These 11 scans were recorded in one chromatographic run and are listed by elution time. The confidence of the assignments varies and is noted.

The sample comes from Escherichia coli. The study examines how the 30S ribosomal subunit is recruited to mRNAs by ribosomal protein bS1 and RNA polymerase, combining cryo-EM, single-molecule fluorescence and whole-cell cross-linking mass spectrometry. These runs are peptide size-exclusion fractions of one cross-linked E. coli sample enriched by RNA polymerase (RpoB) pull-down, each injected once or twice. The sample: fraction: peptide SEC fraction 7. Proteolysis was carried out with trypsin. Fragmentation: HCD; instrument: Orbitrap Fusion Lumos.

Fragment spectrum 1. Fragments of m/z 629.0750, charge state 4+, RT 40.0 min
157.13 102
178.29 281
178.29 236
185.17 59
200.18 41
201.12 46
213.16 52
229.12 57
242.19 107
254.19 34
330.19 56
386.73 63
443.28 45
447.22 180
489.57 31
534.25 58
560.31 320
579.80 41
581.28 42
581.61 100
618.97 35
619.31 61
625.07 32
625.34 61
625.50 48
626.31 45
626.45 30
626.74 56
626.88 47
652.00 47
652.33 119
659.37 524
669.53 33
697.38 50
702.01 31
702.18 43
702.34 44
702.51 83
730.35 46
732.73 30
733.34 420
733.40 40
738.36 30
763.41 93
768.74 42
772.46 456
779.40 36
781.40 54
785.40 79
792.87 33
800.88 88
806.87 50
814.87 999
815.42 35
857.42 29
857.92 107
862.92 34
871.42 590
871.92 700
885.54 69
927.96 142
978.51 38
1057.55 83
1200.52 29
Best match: none found

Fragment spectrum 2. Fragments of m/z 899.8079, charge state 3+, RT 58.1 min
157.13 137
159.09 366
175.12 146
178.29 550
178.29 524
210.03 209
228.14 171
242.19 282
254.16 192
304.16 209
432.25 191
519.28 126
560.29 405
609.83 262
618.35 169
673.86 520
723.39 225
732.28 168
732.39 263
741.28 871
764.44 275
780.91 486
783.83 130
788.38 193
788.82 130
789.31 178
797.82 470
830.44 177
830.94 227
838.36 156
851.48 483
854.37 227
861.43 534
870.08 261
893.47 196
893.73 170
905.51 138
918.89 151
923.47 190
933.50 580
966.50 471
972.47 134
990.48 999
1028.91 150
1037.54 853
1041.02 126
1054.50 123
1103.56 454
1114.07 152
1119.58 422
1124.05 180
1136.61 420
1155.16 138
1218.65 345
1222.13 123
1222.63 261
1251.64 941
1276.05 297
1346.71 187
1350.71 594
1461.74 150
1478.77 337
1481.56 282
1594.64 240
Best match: PRPPMPASVWVQVDVADSPHLIER at M+1 (90%)
Mods: none
Calculated monoisotopic mass: 2695.3904 Da
Bond coverage: 13 of 23
Fragment ions: 159.09 is immonium W | 175.12 is y1 | 228.14 is int VQ | 254.16 is b2 | 304.16 is y2 | 519.28 is y9(2+) | 560.29 is b10(2+) | 609.83 is b11(2+) | 673.86 is b12(2+) | 723.39 is b13(2+) | 764.44 is y6 | 780.91 is b14(2+) | 830.44 is b15(2+) | 830.94 is b15(2+) 13C | 851.48 is y7 | 893.47 is precursor-18(3+) | 905.51 is a9 | 923.47 is b17(2+) | 933.50 is b9 | 966.50 is y8 | 1037.54 is y9 | 1119.58 is b10 | 1136.61 is y10 | 1218.65 is b11 | 1222.13 is y22(2+) | 1222.63 is y22(2+) 13C | 1251.64 is y11 | 1346.71 is b12 | 1350.71 is y12 | 1461.74 is y13-17 | 1478.77 is y13

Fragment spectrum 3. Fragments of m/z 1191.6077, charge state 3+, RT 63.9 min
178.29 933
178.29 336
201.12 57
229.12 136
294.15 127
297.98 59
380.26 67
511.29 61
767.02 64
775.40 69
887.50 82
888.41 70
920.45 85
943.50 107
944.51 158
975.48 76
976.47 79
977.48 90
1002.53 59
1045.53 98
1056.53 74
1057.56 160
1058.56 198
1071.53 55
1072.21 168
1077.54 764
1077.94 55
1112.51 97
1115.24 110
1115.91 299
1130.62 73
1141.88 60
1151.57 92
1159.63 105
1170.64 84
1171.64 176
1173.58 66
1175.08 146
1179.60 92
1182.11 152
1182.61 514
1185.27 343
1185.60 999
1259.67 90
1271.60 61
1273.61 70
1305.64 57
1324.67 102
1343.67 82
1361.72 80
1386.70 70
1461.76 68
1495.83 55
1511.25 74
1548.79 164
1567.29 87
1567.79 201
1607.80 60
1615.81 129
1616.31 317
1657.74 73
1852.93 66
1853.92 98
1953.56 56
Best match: EVLPPQHNC(cam)LHQLWSALSTTEKDQLEQITR at M+1 (40%); or EVLPPQHN(deam)C(cam)LHQLWSALSTTEKDQLEQITR (30%); or EVLPPQHNC(cam)LHQ(deam)LWSALSTTEKDQLEQITR (10%)
Fragment ions (top candidate): 201.12 is a2 | 229.12 is b2 | 887.50 is y7 | 920.45 is b15(2+) | 1002.53 is y8 | 1077.54 is y27(3+) | 1115.24 is y28(3+) | 1130.62 is y9 | 1185.27 is precursor-18(3+) | 1185.60 is precursor-17(3+) | 1259.67 is y10 | 1461.76 is y12 | 1548.79 is y13 | 1567.29 is y26(2+) | 1567.79 is y26(2+) 13C | 1615.81 is y27(2+) | 1616.31 is y27(2+) 13C

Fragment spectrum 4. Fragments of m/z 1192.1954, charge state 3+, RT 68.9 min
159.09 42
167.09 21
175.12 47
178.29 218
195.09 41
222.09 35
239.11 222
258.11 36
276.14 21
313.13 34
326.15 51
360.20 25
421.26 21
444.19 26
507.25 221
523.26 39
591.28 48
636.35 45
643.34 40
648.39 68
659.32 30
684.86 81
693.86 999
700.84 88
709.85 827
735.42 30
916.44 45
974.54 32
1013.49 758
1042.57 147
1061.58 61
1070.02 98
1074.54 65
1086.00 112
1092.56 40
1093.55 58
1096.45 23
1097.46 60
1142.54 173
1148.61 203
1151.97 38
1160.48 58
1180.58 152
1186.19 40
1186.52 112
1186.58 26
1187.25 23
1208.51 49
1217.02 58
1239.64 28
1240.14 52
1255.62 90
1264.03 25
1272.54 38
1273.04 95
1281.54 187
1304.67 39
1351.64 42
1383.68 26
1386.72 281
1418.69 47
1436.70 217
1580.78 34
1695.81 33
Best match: QEWQEENTLHEW(kyn)DEGEFQLEPPLDTEEGR (30%)
Fragment ions: 159.09 is immonium W | 175.12 is y1 | 258.11 is b2 | 444.19 is b3 | 507.25 is y9(2+) | 591.28 is y5 | 916.44 is y8 | 1013.49 is y9 | 1096.45 is b17(2+) | 1142.54 is y10 | 1151.97 is b18-17(2+) | 1160.48 is b18(2+) | 1186.19 is precursor-18(3+) | 1186.52 is precursor-17(3+) | 1208.51 is b19-17(2+) | 1217.02 is b19(2+) | 1255.62 is y11 | 1272.54 is b20-18(2+) | 1273.04 is b20-17(2+) | 1281.54 is b20(2+) | 1383.68 is y12

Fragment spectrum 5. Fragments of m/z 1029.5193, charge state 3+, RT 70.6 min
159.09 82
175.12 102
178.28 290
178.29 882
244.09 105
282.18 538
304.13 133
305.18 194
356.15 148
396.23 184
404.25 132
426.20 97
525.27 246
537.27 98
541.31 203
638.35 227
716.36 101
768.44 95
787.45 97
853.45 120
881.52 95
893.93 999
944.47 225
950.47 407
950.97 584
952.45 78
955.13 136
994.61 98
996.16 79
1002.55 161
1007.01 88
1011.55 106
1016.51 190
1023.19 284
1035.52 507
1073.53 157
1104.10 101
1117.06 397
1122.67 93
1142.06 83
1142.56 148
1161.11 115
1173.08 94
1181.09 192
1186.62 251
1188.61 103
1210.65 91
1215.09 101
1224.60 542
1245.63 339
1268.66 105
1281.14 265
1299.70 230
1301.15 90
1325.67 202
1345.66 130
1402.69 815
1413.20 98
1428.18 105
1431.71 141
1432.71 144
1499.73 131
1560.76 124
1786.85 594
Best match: ASYLDDVDTVRPDNMQAAQLLTEHLIR at M+2 (75%); or ASYLDDVDTVRPDN(deam)MQAAQLLTEHLIR at M+1 (10%)
A deamidated peptide is hard to tell from a heavier isotope of the unmodified one.
Protein's organism: Escherichia coli
Fragment ions (top candidate): 175.12 is y1 | 304.13 is b3-18 | 768.44 is y6 | 881.52 is y7 | 994.61 is y8 | 1023.19 is precursor-17(3+) | 1122.67 is y9 | 1161.11 is y20(2+) | 1210.65 is y21(2+) | 1325.67 is y23(2+)

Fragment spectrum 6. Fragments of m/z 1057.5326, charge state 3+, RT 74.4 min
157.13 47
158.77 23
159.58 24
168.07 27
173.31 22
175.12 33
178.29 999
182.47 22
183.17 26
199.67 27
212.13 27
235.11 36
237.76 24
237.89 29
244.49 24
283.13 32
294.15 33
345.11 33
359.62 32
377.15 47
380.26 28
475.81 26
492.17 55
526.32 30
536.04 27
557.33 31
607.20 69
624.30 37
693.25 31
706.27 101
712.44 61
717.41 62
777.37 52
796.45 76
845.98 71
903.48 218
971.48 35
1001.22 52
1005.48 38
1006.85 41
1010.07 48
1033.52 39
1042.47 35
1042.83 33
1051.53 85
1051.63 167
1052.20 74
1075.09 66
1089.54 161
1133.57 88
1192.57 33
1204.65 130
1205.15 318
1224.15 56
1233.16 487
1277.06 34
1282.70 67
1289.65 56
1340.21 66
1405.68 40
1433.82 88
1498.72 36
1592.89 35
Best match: NFN(deam)DDVGPYEQSLVGTPVADPNKPLEVVR (45%); or N(deam)FNDDVGPYEQSLVGTPVADPNKPLEVVR (40%)
These differ only in where the modification sits.
Protein's organism: Escherichia coli
Fragment ions (top candidate): 175.12 is y1 | 377.15 is b3 | 492.17 is b4 | 526.32 is y9(2+) | 607.20 is b5 | 706.27 is b6 | 712.44 is y6 | 717.41 is y13(2+) | 796.45 is y15(2+) | 845.98 is y16(2+) | 1010.07 is y19(2+) | 1051.53 is precursor-18(3+) | 1051.63 is y9 | 1204.65 is y22(2+) | 1205.15 is y22(2+) 13C | 1224.15 is y23-18(2+) | 1233.16 is y23(2+) | 1282.70 is y24(2+) | 1340.21 is y25(2+) | 1433.82 is y13

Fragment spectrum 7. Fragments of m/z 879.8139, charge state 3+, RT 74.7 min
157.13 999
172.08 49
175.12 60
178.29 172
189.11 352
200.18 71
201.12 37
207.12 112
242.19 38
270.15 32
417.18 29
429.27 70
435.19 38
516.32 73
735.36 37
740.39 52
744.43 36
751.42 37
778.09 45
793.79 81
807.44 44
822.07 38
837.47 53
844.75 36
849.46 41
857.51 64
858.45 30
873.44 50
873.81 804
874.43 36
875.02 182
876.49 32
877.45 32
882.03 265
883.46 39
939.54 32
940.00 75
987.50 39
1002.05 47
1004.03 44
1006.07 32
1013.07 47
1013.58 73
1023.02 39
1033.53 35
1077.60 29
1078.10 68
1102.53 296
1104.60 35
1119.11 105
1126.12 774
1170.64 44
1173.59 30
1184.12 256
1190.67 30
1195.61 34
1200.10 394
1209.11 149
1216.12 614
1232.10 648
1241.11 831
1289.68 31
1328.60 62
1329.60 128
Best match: unassigned

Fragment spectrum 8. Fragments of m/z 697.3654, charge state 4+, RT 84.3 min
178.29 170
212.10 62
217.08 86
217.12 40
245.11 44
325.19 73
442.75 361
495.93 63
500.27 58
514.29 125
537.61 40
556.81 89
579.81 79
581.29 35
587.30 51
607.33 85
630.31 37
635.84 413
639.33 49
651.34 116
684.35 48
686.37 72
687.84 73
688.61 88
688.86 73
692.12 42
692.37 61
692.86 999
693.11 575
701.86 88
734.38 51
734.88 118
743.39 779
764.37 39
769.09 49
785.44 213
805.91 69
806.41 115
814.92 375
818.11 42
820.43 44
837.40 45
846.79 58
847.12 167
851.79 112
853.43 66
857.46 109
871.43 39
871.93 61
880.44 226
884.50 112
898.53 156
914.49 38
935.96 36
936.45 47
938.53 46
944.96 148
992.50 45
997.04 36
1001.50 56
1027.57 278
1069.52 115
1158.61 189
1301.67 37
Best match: TDLDKLVIEME(me)TNGTIDPE(me)EAIRR (35%); or TDLDKLVIEME(me)TNGTIDPEE(me)AIRR (35%); or TDLDKLVIEME(me)TNGTIDPEEAIR(me)R (20%)
These differ only in where the modification sits.
Protein's organism: Escherichia coli
Fragment ions (top candidate): 217.08 is b2 | 217.12 is int E(me)T-28 | 245.11 is int E(me)T | 442.75 is y7(2+) | 495.93 is y13(3+) | 500.27 is y8(2+) | 514.29 is b9(2+) | 556.81 is y9(2+) | 579.81 is b10(2+) | 587.30 is y15(3+) | 607.33 is y10(2+) | 630.31 is y16(3+) | 635.84 is y11(2+) | 651.34 is b11(2+) | 684.35 is y12-17(2+) | 686.37 is b6 | 692.86 is y12(2+) | 693.11 is precursor-17(4+) | 701.86 is b12(2+) | 734.38 is y13-18(2+) | 734.88 is y13-17(2+) | 743.39 is y13(2+) | 785.44 is b7 | 805.91 is y14-18(2+) | 806.41 is y14-17(2+) | 814.92 is y14(2+) | 857.46 is y22(3+) | 871.93 is y15-17(2+) | 880.44 is y15(2+) | 884.50 is y7 | 898.53 is b8 | 935.96 is y16-18(2+) | 936.45 is y16-17(2+) | 944.96 is y16(2+) | 992.50 is y17-18(2+) | 1001.50 is y17(2+) | 1027.57 is b9 | 1158.61 is b10 | 1301.67 is b11

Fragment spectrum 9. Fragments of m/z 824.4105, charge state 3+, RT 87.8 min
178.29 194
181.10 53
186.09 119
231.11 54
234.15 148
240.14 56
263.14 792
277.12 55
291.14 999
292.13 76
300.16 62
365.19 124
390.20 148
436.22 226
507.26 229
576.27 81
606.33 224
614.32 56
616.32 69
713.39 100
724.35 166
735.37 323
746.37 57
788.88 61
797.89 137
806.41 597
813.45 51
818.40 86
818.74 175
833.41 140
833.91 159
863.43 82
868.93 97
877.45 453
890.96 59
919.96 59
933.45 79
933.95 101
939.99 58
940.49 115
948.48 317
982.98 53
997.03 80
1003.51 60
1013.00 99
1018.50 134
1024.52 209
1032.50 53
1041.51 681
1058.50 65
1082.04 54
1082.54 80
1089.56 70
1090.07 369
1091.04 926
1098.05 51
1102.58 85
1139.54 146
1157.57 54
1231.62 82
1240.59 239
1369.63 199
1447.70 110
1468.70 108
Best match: FE(me)VGEGIEKVETDFAAEVAAMSK (90%)
Mods: methylation on E2
Calculated monoisotopic mass: 2470.1938 Da
Mass error: +6.4 ppm
Bond coverage: 19 of 22
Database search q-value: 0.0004
Protein's organism: Escherichia coli
Fragment ions: 234.15 is y2 | 263.14 is a2 | 291.14 is b2 | 300.16 is int E(me)VG | 365.19 is y3 | 390.20 is b3 | 436.22 is y4 | 507.26 is y5 | 576.27 is b5 | 606.33 is y6 | 616.32 is b11(2+) | 724.35 is b13(2+) | 735.37 is y7 | 746.37 is b7 | 788.88 is b14-18(2+) | 797.89 is b14(2+) | 806.41 is y8 | 818.40 is precursor-18(3+) | 818.74 is precursor-17(3+) | 833.41 is b15(2+) | 833.91 is b15(2+) 13C | 863.43 is y16(2+) | 868.93 is b16(2+) | 877.45 is y9 | 919.96 is y17(2+) | 933.45 is b17(2+) | 933.95 is b17(2+) 13C | 948.48 is y18(2+) | 982.98 is b18(2+) | 1003.51 is b9 | 1013.00 is y19(2+) | 1018.50 is b19(2+) | 1024.52 is y10 | 1032.50 is y20-18(2+) | 1041.51 is y20(2+) | 1082.04 is y21-18(2+) | 1082.54 is y21-17(2+) | 1091.04 is y21(2+) | 1102.58 is b10 | 1139.54 is y11 | 1231.62 is b11 | 1240.59 is y12 | 1369.63 is y13 | 1447.70 is b13 | 1468.70 is y14

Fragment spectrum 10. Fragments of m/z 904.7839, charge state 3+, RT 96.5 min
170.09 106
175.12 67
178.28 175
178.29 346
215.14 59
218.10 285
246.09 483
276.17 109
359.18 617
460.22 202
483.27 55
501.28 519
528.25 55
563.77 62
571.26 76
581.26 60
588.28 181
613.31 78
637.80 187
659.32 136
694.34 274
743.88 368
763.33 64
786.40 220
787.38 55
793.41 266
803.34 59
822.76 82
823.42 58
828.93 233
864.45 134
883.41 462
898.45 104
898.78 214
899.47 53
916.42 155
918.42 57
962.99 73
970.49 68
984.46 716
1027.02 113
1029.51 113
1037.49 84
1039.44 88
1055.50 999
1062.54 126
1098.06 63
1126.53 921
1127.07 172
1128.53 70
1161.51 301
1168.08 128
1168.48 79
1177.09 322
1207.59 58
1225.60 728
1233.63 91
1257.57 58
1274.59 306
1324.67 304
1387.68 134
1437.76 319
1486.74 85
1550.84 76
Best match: no peptide assigned

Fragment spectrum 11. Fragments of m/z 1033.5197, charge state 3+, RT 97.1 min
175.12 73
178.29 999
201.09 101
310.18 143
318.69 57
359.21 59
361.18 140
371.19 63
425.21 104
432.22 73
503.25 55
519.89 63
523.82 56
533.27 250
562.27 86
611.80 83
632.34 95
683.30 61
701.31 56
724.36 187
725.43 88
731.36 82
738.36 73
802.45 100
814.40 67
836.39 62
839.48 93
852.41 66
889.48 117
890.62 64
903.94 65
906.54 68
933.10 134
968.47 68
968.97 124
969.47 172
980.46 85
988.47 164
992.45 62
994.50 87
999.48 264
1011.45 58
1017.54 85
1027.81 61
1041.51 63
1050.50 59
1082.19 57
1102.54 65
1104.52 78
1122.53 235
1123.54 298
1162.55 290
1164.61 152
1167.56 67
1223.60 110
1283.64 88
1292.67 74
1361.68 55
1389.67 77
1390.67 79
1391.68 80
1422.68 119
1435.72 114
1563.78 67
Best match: HE(me)IISEAEAEVAEIQE(me)QFQSGLVTAGER (25%); or HEIISE(me)AEAEVAEIQE(me)QFQSGLVTAGER (25%); or HEIISEAE(me)AEVAEIQE(me)QFQSGLVTAGER (25%); or HEIISEAEAE(me)VAEIQE(me)QFQSGLVTAGER (15%)
These differ only in where the modification sits.
Protein's organism: Escherichia coli
Fragment ions (top candidate): 175.12 is y1 | 361.18 is y3 | 371.19 is int EIQ | 432.22 is y4 | 533.27 is y5 | 562.27 is b10(2+) | 611.80 is b11(2+) | 632.34 is y6 | 802.45 is y8 | 889.48 is y9 | 903.94 is b16(2+) | 994.50 is b9 | 1017.54 is y10 | 1041.51 is b18(2+) | 1123.54 is b10 | 1164.61 is y11 | 1283.64 is b23(2+) | 1292.67 is y12 | 1422.68 is b13 | 1435.72 is y13 | 1563.78 is y14